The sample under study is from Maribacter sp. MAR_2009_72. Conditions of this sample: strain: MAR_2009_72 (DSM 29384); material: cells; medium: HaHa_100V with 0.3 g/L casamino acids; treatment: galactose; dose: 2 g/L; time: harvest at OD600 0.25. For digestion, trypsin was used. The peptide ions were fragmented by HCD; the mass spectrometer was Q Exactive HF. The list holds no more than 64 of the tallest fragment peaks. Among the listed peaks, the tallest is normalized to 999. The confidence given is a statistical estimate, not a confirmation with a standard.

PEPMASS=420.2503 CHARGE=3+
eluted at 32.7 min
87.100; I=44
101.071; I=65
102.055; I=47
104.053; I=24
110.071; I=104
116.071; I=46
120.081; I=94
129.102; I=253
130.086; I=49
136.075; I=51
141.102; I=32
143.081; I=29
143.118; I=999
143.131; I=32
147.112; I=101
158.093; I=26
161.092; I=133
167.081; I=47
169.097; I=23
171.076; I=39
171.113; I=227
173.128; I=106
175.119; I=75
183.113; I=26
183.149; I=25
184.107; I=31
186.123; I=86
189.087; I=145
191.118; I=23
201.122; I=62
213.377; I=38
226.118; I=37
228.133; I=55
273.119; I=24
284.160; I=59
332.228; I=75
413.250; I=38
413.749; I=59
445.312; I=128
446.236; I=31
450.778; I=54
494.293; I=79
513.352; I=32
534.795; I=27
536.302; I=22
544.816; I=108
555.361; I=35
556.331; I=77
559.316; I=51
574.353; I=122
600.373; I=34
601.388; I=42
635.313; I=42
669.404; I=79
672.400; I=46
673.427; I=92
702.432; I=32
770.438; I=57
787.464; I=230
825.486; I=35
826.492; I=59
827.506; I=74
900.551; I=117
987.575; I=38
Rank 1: AVTSLNVELGKK (confident)
Chemical formula: C55H99N15O18 | Error: -0.1 ppm | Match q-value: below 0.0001 | From protein: Octanoyltransferase (lipB, A0ABY0U1S4) | Observed mass: 1257.729 Da
Ions assigned:
87.100; I=44 (unknown)
101.071; I=65 (unknown)
102.055; I=47 (imm(E))
104.053; I=24 (unknown)
110.071; I=104 (unknown)
116.071; I=46 (unknown)
120.081; I=94 (unknown)
129.102; I=253 (y1-H2O)
130.086; I=49 (y1-NH3)
136.075; I=51 (unknown)
141.102; I=32 (unknown)
143.081; I=29 (unknown)
143.118; I=999 (a2)
143.131; I=32 (unknown)
147.112; I=101 (y1)
158.093; I=26 (unknown)
161.092; I=133 (int(TS-CO))
167.081; I=47 (unknown)
169.097; I=23 (unknown)
171.076; I=39 (int(TS-H2O))
171.113; I=227 (b2)
173.128; I=106 (int(VT-CO))
175.119; I=75 (unknown)
183.113; I=26 (int(VT-H2O))
183.149; I=25 (unknown)
184.107; I=31 (unknown)
186.123; I=86 (int(GK))
189.087; I=145 (int(TS))
191.118; I=23 (unknown)
201.122; I=62 (int(VT))
213.377; I=38 (unknown)
226.118; I=37 (unknown)
228.133; I=55 (int(LN))
273.119; I=24 (unknown)
284.160; I=59 (unknown)
332.228; I=75 (y3)
413.250; I=38 (unknown)
413.749; I=59 (unknown)
445.312; I=128 (y4)
446.236; I=31 (unknown)
450.778; I=54 (y8(2+))
494.293; I=79 (y9(2+))
513.352; I=32 (unknown)
534.795; I=27 (unknown)
536.302; I=22 (y10-NH3(2+))
544.816; I=108 (y10(2+))
555.361; I=35 (unknown)
556.331; I=77 (unknown)
559.316; I=51 (unknown)
574.353; I=122 (y5)
600.373; I=34 (unknown)
601.388; I=42 (unknown)
635.313; I=42 (unknown)
669.404; I=79 (unknown)
672.400; I=46 (unknown)
673.427; I=92 (y6)
702.432; I=32 (unknown)
770.438; I=57 (y7-NH3)
787.464; I=230 (y7)
825.486; I=35 (unknown)
826.492; I=59 (unknown)
827.506; I=74 (unknown)
900.551; I=117 (y8)
987.575; I=38 (y9)